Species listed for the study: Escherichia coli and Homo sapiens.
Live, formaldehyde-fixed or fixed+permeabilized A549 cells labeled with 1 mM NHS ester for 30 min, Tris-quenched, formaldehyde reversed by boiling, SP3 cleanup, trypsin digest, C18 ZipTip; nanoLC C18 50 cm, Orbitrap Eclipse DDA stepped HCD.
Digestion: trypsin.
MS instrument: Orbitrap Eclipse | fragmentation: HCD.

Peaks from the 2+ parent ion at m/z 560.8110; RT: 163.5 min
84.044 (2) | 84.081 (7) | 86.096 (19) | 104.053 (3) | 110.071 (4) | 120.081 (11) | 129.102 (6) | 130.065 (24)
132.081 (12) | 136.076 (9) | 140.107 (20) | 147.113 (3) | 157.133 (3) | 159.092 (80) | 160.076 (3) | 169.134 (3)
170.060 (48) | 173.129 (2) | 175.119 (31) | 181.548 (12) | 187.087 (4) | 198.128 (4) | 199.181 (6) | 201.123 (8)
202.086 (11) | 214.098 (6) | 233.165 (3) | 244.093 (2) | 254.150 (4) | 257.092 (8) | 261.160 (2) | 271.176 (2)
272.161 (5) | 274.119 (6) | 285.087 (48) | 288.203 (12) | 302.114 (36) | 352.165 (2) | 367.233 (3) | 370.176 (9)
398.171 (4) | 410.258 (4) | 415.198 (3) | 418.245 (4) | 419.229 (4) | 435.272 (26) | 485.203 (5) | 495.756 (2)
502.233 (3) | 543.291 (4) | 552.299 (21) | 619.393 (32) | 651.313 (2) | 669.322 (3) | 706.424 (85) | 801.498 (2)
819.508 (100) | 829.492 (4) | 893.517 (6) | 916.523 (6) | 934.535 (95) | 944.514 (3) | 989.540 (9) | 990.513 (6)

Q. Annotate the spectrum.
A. 175.119 (y1), 288.203 (y2), 435.272 (y3), 619.393 (y4), 706.424 (y5), 819.508 (y6), 410.258 (y6^2+), 934.535 (y7), 302.114 (b2), 415.198 (b3), 502.233 (b4), 271.176 (y2-NH3), 418.245 (y3-NH3), 801.498 (y6-H2O), 916.523 (y7-H2O), 669.322 (b5-NH3), 274.119 (a2), 552.299 (precursor-NH3^2+), 173.129 (int. LS-CO), 201.123 (int. LS), 233.165 (int. FL-CO), 254.150 (int. SK[+56.0262]-H2O), 261.160 (int. FL), 272.161 (int. SK[+56.0262]), 419.229 (int. SK[+56.0262]F), 86.096 (Imm-L/I), 120.081 (Imm-F), 159.092 (Imm-W)

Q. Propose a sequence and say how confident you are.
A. WDLSK[+56.0262]FLR
Est. probability: 0.90

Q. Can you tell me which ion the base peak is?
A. m/z 819.508 is assigned as y6, that is, the last 6 residues (LSKFLR), charge 1+.

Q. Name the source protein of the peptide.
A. Multifunctional protein CAD (CAD, P27708, Homo sapiens), residues 743 to 750.

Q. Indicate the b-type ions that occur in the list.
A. b2, b3 and b4.

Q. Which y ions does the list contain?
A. y1, y2, y3, y4, y5, y6 and y7.